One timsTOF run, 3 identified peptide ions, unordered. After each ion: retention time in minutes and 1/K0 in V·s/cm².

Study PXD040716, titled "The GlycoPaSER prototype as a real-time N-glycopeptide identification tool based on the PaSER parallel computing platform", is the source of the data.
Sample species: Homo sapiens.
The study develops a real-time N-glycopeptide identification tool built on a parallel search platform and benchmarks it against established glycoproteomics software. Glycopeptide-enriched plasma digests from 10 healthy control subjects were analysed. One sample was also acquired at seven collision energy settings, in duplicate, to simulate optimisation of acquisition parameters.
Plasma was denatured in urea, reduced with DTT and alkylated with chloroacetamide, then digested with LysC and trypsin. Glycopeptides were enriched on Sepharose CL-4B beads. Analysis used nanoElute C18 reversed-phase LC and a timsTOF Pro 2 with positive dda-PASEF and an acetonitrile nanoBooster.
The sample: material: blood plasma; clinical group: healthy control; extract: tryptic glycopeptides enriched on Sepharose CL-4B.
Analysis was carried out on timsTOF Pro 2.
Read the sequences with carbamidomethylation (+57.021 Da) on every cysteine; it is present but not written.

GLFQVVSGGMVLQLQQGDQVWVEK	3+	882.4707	14.7	1.155
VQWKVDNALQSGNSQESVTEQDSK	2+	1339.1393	8.8	1.353
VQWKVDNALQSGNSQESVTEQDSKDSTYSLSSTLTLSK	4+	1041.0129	10.8	1.099